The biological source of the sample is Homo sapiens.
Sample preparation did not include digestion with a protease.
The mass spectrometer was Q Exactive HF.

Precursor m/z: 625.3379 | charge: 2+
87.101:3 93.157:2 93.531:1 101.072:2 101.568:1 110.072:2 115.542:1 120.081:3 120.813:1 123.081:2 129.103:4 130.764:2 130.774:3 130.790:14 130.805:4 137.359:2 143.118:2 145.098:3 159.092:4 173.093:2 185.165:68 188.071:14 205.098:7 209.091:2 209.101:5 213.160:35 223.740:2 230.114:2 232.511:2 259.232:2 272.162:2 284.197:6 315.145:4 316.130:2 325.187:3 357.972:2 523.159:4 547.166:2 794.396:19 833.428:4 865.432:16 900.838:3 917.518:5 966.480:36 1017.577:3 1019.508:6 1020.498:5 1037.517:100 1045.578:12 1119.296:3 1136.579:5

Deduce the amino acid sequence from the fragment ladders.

Neutral precursor mass: 1248.661 Da, from m/z 625.3379 at charge 2+.

y ions: C-terminus first, starting mass water plus a proton (19.018):
y1 205.098: +186.080 = W
y? 794.396: +589.298 = an unassigned stretch
y? 865.432: +71.036 = A
y? 966.480: +101.048 = T
y? 1037.517: +71.037 = A
y? 1136.579: +99.062 = V
MH+ minus the last y ion: 113.09 = L/I

Start at 1.007 (a proton) and follow the b series from the N-terminus:
b2 213.160: +212.153 = tentatively L/I + V, order unknown
b3 284.197: +71.037 = A
b? 917.518: +633.321 = an unassigned stretch
b? 1045.578: +128.060 = Q
From: last b ion; to: whole peptide (MH+ - H2O); difference: 186.08 = W

Between the cleavages of b 917.518 and y 794.396, by the precursor mass: 461.24 = an unassigned stretch

Together the steps give LVATA{461.24}QW, with each open stretch written as its mass. L is written for L/I.

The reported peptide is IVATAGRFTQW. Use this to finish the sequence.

461.24 = GRFT (calculated 461.239)
Whole peptide: calculated 1248.662 Da, measured 1248.661.

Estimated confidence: 99%
Assigned peaks: 101.072 immonium Q, 120.081 immonium F, 145.098 internal-AT-CO, 159.092 immonium W, 173.093 internal-AT, 185.165 a2, 205.098 y1, 213.160 b2, 230.114 internal-TQ, 272.162 internal-VAT, 284.197 b3, 315.145 y2-H2O, 316.130 y2-NH3, 794.396 y6, 865.432 y7, 917.518 b9, 966.480 y8, 1019.508 y9-H2O, 1020.498 y9-NH3, 1037.517 y9, 1045.578 b10, 1136.579 y10